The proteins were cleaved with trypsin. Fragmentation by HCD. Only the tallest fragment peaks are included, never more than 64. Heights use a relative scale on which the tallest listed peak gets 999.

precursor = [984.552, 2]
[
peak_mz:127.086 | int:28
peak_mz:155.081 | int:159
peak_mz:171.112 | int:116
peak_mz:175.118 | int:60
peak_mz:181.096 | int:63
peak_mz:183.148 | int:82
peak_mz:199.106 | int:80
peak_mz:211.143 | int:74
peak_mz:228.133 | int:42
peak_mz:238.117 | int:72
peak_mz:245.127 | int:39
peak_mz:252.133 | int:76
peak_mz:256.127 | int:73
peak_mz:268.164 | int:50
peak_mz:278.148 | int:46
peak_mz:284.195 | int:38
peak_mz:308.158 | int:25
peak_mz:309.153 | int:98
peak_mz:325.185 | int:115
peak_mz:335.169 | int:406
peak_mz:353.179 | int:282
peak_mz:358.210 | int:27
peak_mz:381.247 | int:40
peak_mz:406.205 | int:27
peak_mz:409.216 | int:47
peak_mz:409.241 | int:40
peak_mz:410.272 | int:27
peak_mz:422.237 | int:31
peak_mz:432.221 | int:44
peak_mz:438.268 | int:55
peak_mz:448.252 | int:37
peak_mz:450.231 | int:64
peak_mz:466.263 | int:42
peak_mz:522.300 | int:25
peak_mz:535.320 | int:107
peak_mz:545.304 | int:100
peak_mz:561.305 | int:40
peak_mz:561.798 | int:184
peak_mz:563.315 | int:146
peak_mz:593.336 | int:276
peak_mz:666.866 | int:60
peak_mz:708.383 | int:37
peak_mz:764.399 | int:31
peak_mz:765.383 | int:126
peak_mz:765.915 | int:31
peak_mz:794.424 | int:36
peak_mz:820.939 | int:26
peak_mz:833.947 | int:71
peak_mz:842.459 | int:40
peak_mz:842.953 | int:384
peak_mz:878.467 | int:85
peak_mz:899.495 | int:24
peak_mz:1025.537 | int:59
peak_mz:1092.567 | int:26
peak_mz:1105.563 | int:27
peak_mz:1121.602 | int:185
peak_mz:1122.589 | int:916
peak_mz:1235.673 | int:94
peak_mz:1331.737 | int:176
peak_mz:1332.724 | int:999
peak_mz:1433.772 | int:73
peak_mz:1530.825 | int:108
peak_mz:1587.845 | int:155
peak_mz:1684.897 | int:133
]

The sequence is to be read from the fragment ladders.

A neutral mass of 1967.089 Da follows from the precursor at m/z 984.552 with charge 2+.

y-ion ladder, read starting at the C-terminus, from H2O plus a proton (19.018):
y1 175.118: +156.100 = R
y3 409.216: +234.098 = maybe A + Y, or F + S, or H + P; order not shown
y4 522.300: +113.084 = L/I
y5 593.336: +71.036 = A
y7 765.383: +172.047 = maybe D + G; order not shown
y8 878.467: +113.084 = L/I
y9 1025.537: +147.070 = F
y10 1122.589: +97.052 = P
y11 1235.673: +113.084 = L/I
y12 1332.724: +97.051 = P
y13 1433.772: +101.048 = T
y14 1530.825: +97.053 = P
y15 1587.845: +57.020 = G
y16 1684.897: +97.052 = P
From: last y ion; to: whole peptide (MH+); difference: 283.20 = a gap of unknown composition

Starting from a proton (1.007), the b series reads from the N-terminus:
b2 171.112: +170.105 = maybe A + V, or G + L/I; order not shown
b3 284.195: +113.083 = L/I
b4 381.247: +97.052 = P
b5 438.268: +57.021 = G
b6 535.320: +97.052 = P

Together the steps give <gap 170.105>LPGPTPLPFL<gap 172.047>AL<gap 234.098>R, with each open stretch written as its mass. L = Leu or Ile.

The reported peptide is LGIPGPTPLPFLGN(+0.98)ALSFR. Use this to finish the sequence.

170.105: LG, 170.106 by calculation
172.047: GN(+0.98), 172.048 by calculation
234.098: SF, 234.100 by calculation
Peptide mass: 1967.088 Da (calculated).

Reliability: 0.99
What each peak is: y1+ (175.118) | y3+ (409.216) | y4+ (522.300) | y5+ (593.336) | y7+ (765.383) | y8+ (878.467) | y9+ (1025.537) | y10+ (1122.589) | y10++ (561.798) | y11+ (1235.673) | y12+ (1332.724) | y12++ (666.866) | y13+ (1433.772) | y14+ (1530.825) | y14++ (765.915) | y15+ (1587.845) | y15++ (794.424) | y16+ (1684.897) | y16++ (842.953) | y17++ (899.495) | b2+ (171.112) | b3+ (284.195) | b4+ (381.247) | b5+ (438.268) | b6+ (535.320) | y10-NH3+ (1105.563) | y13-H2O++ (708.383) | y16-H2O++ (833.947) | a5+ (410.272) | int(PG-CO) (127.086) | int(PG) (155.081) | int(PT-H2O) (181.096) | int(IP-CO) (183.148) | int(PT) (199.106) | int(IP) (211.143) | int(GPT-H2O) (238.117) | int(PF) (245.127) | int(PGP) (252.133) | int(GPT) (256.127) | int(GIP) (268.164) | int(GIPG) (325.185) | int(PGPT) (353.179) | int(LPF) (358.210) | int(PTPL) (409.241) | int(PGPTP) (450.231) | int(PGPTPL) (563.315)